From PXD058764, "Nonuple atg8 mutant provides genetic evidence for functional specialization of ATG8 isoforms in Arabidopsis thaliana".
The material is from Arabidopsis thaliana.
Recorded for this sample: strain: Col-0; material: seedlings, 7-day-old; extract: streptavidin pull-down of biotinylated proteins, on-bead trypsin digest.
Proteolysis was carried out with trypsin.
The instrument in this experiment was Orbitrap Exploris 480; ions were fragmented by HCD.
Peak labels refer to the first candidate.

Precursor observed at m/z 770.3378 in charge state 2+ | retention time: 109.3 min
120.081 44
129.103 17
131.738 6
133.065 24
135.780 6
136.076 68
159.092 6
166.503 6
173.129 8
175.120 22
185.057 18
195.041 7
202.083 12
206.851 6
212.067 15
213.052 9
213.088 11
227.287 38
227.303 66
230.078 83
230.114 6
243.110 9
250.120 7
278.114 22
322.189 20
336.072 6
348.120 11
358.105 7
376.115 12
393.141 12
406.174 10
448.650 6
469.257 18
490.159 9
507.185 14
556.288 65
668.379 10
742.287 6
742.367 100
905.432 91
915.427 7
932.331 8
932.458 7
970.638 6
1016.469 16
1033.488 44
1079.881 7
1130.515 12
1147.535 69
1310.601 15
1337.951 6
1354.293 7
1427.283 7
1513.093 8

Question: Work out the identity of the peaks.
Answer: y1 175.120, y2 322.189, y3 469.257, y4 556.288, y5 742.367, y6 905.432, y7 1033.488, y8 1147.535, y9 1310.601, b2 230.078, b3 393.141, b4 507.185, y7-NH3 1016.469, y8-NH3 1130.515, b2-H2O 212.067, b2-NH3 213.052, b3-NH3 376.115, b4-NH3 490.159, a2 202.083, internal NQ 243.110, internal NY-CO 250.120, internal NY 278.114, internal YNQ 406.174, imm F 120.081, imm Y 136.076, imm W 159.092

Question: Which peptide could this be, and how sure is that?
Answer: DNYNQYWSFFR (prob. 99%)